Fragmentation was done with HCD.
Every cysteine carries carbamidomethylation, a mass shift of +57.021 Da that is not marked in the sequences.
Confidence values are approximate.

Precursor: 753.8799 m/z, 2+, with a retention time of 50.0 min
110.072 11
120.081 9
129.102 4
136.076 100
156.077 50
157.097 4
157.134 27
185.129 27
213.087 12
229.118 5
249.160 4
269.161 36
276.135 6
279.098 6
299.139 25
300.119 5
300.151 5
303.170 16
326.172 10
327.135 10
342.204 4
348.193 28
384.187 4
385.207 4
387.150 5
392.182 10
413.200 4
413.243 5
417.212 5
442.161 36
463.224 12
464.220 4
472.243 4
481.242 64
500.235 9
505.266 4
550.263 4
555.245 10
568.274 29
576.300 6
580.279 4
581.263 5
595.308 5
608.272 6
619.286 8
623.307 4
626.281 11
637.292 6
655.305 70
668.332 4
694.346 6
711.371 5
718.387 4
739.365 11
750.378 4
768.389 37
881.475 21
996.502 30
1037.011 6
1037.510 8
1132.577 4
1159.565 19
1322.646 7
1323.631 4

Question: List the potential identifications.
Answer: ALYYDLISSPDIH (near certain)

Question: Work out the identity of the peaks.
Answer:
ion	m/z
imm Y	136.08
y6	655.31
y4	481.24
y1	156.08
y7	768.39
int(YYD)	442.16
y2	269.16
y9	996.50
y5	568.27
b3	348.19
a2	157.13
b2	185.13
int(YY-CO)	299.14
y8	881.48
y10	1159.57
int(PD)	213.09
imm H	110.07
b5	626.28
b6	739.37
int(YDL)	392.18
int(PDI)	326.17
int(LYYD)	555.25
int(YY)	327.14
b5-H2O	608.27
y6-H2O	637.29
int(YD)	279.10
int(SSPD)	387.15
a6	711.37
int(SPD)	300.12
int(DL)	229.12
int(ISSP)	385.21
int(DLI)	342.20
y3	384.19
y5-H2O	550.26
int(YDLI)	505.27
y7-H2O	750.38

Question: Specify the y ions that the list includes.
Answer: y1, y2, y3, y4, y5, y6, y7, y8, y9 and y10.